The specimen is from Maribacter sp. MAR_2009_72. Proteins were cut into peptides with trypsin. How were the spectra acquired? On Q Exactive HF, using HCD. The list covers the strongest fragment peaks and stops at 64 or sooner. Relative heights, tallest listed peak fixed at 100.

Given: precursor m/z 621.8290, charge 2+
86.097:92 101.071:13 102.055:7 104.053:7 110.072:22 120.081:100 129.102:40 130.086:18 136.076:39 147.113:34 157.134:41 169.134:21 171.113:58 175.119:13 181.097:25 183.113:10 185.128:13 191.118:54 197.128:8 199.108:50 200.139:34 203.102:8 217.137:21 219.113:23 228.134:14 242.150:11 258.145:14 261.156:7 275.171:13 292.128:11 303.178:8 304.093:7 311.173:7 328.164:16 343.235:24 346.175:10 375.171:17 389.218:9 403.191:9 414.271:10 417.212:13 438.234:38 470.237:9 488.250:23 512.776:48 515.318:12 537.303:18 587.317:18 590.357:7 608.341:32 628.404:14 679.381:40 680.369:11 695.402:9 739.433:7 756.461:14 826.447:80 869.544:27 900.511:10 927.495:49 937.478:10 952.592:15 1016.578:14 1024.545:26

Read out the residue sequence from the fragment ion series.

The precursor, m/z 621.8290 with charge state 2+, has neutral mass 1241.643 Da.

Stepping through the y ions from the C-terminus, beginning from water plus a proton (19.018):
y1 147.113: +128.095 = K
y2 275.171: +128.058 = Q
y3 438.234: +163.063 = Y
y4 537.303: +99.069 = V
y5 608.341: +71.038 = A
y6 679.381: +71.040 = A
y7 826.447: +147.066 = F
y8 927.495: +101.048 = T
y9 1024.545: +97.050 = P
End of the y ladder to MH+: 218.11 = a gap that may be A + F (this step gives no order)

Stepping through the b ions from the N-terminus, beginning from a proton (1.007):
b2 219.113: +218.106 = a gap that may be A + F (this step gives no order)
b4 417.212: +198.099 = a gap that may be P + T (this step gives no order)

What the steps support is (218.106 Da)PTFAAVYQK; they leave the rest open.

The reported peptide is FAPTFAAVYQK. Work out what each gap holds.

The gap of 218.106 is FA, calculated 218.106.
Its calculated mass is 1241.644 Da, and the precursor gives 1241.643.

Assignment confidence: 99%
Annotated peaks:
101.07,immonium Q
120.08,immonium F
129.10,y1-H2O
130.09,y1-NH3
136.08,immonium Y
147.11,y1
171.11,int. AV
181.10,int. PT-H2O
191.12,a2
199.11,int. PT
219.11,b2
242.15,int. AAV
258.15,y2-NH3
275.17,y2
292.13,int. YQ
328.16,int. PTF-H2O
346.18,int. PTF
389.22,a4
417.21,b4
438.23,y3
488.25,int. PTFAA
512.78,y9^2
537.30,y4
587.32,int. PTFAAV
608.34,y5
679.38,y6
826.45,y7
927.50,y8
1024.55,y9